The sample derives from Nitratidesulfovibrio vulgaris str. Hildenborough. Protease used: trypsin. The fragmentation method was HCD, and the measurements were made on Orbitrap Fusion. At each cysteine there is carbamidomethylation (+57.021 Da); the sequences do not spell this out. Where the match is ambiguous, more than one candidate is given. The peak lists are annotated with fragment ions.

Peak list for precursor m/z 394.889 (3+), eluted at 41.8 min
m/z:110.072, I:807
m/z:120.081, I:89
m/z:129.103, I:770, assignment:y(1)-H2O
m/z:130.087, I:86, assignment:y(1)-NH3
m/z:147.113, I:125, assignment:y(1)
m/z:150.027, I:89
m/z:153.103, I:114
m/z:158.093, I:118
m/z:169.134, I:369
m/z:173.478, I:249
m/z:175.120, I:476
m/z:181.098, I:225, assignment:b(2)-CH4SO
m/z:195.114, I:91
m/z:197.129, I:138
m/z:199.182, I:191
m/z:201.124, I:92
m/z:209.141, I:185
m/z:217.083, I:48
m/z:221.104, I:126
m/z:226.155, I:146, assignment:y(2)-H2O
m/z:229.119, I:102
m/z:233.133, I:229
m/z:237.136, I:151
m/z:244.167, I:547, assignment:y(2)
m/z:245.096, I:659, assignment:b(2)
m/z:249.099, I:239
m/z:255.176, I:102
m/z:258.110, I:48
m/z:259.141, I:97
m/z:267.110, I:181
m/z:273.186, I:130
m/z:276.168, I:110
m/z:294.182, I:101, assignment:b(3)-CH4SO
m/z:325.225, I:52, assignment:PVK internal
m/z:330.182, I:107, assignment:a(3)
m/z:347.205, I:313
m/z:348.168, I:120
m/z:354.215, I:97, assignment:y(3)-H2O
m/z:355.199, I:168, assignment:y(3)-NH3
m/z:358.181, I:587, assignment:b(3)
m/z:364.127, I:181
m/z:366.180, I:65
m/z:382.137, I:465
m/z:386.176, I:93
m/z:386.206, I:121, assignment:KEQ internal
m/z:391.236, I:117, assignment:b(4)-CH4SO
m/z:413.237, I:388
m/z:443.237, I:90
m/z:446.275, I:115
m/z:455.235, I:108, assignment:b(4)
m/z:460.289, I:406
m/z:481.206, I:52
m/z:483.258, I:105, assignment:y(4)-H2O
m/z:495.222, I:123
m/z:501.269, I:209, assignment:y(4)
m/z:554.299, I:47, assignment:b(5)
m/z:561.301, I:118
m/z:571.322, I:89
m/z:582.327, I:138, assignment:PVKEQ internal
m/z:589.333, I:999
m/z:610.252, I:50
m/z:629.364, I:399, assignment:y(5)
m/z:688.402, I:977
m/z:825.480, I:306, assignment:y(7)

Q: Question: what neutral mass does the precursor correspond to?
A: 1181.645 Da; that is (m/z − 1.00728) times 3.

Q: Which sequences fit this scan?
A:
* PM[+15.9949]IPVKEQPK (99%)
Another precursor seems to contribute: LDEHVELATR/3 at m/z 394.87, with y(1) 175.120, b(2) 229.119, y(2) 276.168, y(3) 347.205, y(4) 460.289, b(4) 495.222, y(5) 589.333, y(6) 688.402